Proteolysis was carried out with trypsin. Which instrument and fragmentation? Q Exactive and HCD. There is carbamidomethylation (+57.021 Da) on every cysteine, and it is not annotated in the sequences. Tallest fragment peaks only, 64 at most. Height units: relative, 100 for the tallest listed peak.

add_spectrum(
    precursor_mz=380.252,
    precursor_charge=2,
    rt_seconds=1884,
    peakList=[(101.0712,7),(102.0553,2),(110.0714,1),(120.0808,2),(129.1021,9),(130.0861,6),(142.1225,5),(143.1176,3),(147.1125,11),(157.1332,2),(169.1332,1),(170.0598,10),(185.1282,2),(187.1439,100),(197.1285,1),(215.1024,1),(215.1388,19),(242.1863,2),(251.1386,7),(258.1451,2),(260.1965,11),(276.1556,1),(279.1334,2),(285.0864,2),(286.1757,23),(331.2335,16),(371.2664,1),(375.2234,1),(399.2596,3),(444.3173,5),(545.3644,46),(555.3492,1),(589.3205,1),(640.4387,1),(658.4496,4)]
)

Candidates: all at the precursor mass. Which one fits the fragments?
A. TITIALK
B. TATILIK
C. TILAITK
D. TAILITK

Choice A (TITIALK). Looking at matched b and y ions, we get 7 for A, 3 for B, 5 for C and 4 for D.

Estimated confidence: 0.95
Interpreted peaks: 187.14 a2, 545.36 y5, 286.18 int(TIA), 215.14 b2, 331.23 y3, 260.20 y2, 147.11 y1, 129.10 y1-H2O, 130.09 y1-NH3, 444.32 y4, 658.45 y6, 399.26 int(ITIA), 157.13 int(IA-CO), 242.19 y2-H2O, 185.13 int(IA), 197.13 b2-H2O, 640.44 y6-H2O